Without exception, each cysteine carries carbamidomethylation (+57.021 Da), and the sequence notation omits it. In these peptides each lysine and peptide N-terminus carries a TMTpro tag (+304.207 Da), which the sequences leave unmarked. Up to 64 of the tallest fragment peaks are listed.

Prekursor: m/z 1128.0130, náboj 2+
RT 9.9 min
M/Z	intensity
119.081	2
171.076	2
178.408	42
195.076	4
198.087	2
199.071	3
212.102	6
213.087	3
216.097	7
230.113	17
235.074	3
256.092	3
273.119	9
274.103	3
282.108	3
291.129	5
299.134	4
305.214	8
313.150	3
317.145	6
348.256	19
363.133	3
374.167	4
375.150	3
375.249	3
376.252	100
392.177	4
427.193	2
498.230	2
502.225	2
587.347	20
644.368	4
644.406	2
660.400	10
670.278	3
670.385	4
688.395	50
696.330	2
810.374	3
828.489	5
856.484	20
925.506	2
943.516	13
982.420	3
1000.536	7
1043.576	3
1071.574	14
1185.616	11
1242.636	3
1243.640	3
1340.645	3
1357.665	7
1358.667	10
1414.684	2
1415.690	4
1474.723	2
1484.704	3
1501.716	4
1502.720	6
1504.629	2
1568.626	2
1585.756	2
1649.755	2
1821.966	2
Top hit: APNTPASGANGDGSM(ox)SQTQSG (prob. 99%)
Theoretical neutral mass: 2254.0093 Da | Precursor error: +1.0 ppm | Cleavages seen: 14 of 20 | Taxon: Achromobacter lyticus | Observed mass: 2254.011 Da | Specificity: one end was not made by the enzyme
Interpreted peaks: y3 +QSG at 291.129, y4 +T at 392.177, b1 +A at 376.252, b3 +PN at 587.347, b4 +T at 688.395, b6 +PA at 856.484, b7 +S at 943.516, b8 +G at 1000.536, b9 +A at 1071.574, b10 +N at 1185.616, b11 +G at 1242.636, b12 +D at 1357.665, b13 +G at 1414.684, b14 +S at 1501.716, y3-H2O at 273.119, y3-NH3 at 274.103, y4-H2O at 374.167, y4-NH3 at 375.150, y5-H2O at 502.225, b4-H2O at 670.385, b7-H2O at 925.506, b12-NH3 at 1340.645, b14-NH3 at 1484.704, a1 at 348.256, a4 at 660.400, a6 at 828.489, a9 at 1043.576, int(NT-H2O) at 198.087, int(PN) at 212.102, int(NT) at 216.097, int(QT) at 230.113, int(SM(ox)) at 235.074, int(SQT-H2O) at 299.134, int(PNT) at 313.150, int(SQT) at 317.145, int(M(ox)SQ) at 363.133, int(PASGAN) at 498.230, tag ion at 305.214, b11+i at 1243.640, b12+i at 1358.667, b13+i at 1415.690, b14+i at 1502.720

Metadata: The sample under study is from Homo sapiens. The sample: strain: HCT116; material: cell lysate; extract: soluble fraction after 48-58 °C heat gradient; multiplexed treatments: water control, O-acetyl-ADP-ribose, ADP-ribose, nicotinamide, NAD, AMP (1 mM each). Protein cleavage by trypsin. Fragmentation: HCD; instrument: Orbitrap Fusion Lumos.